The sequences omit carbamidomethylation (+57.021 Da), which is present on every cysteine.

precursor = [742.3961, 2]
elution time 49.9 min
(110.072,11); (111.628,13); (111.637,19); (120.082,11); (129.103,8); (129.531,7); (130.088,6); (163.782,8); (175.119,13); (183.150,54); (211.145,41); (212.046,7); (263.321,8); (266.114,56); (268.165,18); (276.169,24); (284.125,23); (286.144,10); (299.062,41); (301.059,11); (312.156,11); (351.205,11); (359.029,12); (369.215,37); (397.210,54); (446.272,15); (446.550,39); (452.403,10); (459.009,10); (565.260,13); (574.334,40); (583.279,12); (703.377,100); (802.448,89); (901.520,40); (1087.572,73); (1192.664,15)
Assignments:
- y1, 175.12
- int. PL-CO, 183.15
- int. PL, 211.15
- b3-H2O, 266.11
- int. PLG, 268.17
- y2, 276.17
- b3, 284.13
- a4, 369.22
- b4, 397.21
- y4, 446.27
- b6-H2O, 565.26
- y5, 574.33
- b6, 583.28
- y6, 703.38
- y7, 802.45
- y8, 901.52
- y10, 1087.57
Proposed peptide: (ac)-GSPLGEVVEQGITR
Estimated confidence: 0.99
Mass error: +6.6 ppm
Share of listed intensity explained: 73%
Species: Homo sapiens

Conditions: The origin of the sample is Homo sapiens. The proteins had been digested by trypsin. Ion dissociation was performed by HCD.